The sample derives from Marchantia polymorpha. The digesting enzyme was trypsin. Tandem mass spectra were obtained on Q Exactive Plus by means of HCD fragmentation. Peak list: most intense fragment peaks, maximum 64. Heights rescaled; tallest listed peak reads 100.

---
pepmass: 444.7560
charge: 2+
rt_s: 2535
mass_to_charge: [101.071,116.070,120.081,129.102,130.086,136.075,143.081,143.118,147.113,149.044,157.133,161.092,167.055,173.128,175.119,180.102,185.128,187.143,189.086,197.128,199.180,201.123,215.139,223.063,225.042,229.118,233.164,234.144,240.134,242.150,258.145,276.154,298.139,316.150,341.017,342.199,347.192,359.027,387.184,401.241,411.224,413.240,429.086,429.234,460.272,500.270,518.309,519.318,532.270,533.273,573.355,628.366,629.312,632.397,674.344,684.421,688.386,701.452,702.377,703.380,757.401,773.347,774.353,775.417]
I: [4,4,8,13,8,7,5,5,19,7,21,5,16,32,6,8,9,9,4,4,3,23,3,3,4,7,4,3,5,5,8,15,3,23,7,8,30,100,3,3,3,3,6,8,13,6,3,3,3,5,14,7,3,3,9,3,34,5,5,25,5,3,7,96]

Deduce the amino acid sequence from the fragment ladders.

The precursor ion (m/z 444.7560, charge 2+) has a neutral mass of 887.497 Da.

y series (read from the C-terminus; start 19.018, water plus a proton):
y1 147.113: +128.095 = K
y2 276.154: +129.041 = E
y3 347.192: +71.038 = A
y4 460.272: +113.080 = L/I
y5 573.355: +113.083 = L/I
y6 688.386: +115.031 = D
y7 775.417: +87.031 = S
Taking the last y ion from MH+ leaves 113.09 = L/I

b ladder from the N-terminus, baseline proton = 1.007:
b2 201.123: +200.116 = a gap that could be L/I + S, or T + V
b3 316.150: +115.027 = D
b4 429.234: +113.084 = L/I

Peptide matched to the spectrum: ISDLIAEK, computed mass 887.496 Da. Note that the steps do not separate L from I.

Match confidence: 99%
Peak identities: 147.113 (y(1)); 276.154 (y(2)); 347.192 (y(3)); 460.272 (y(4)); 573.355 (y(5)); 688.386 (y(6)); 775.417 (y(7)); 201.123 (b(2)); 316.150 (b(3)); 429.234 (b(4)); 129.102 (y(1)-18); 130.086 (y(1)-17); 258.145 (y(2)-18); 757.401 (y(7)-18); 298.139 (b(3)-18); 411.224 (b(4)-18); 173.128 (a(2)); 401.241 (a(4)); 157.133 (IA-28 internal); 185.128 (IA internal); 229.118 (DL internal); 342.199 (DLI internal); 413.240 (DLIA internal)